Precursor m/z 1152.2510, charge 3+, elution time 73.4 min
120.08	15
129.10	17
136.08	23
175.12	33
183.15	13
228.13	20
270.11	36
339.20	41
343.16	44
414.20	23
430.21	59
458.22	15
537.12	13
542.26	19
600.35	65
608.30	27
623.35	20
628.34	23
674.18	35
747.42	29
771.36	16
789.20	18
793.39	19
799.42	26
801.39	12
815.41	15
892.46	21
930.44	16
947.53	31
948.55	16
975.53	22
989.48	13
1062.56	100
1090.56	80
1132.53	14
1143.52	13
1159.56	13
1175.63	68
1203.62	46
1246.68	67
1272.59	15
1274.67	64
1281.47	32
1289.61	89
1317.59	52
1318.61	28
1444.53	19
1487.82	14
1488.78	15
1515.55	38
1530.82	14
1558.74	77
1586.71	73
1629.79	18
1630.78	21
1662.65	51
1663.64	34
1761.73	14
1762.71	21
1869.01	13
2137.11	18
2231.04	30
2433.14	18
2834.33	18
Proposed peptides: {"RSADGGVSAT[Formyl]TTANPGDPLQANVAIDSLFPAASVR": "30%"}
Marked peaks:
m/z 120.08: Imm-F
m/z 175.12: y1
m/z 270.11: internal PGD
m/z 339.20: internal PLQ
m/z 430.21: b4
m/z 600.35: y6
m/z 608.30: internal PGDPLQ
m/z 623.35: internal PLQANV
m/z 747.42: y7
m/z 801.39: b9
m/z 930.44: b10
m/z 947.53: y9
m/z 989.48: b21-H2O++
m/z 1062.56: y10
m/z 1132.53: b12
m/z 1175.63: y11
m/z 1203.62: y24-H2O++
m/z 1246.68: y12
m/z 1289.61: b27-NH3++
m/z 1317.59: b14
m/z 1530.82: y15
m/z 1586.71: b17
m/z 1869.01: y18

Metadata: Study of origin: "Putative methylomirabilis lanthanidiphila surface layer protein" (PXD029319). The analysed material came from Candidatus Methylomirabilis lanthanidiphila. Sample details: material: enriched S-layer patches from bioreactor enrichment culture; medium: nitrite mineral medium with methane; extract: S-layer enrichment (SDS boiling, ultracentrifugation). The digestion used trypsin. Measured on Q Exactive.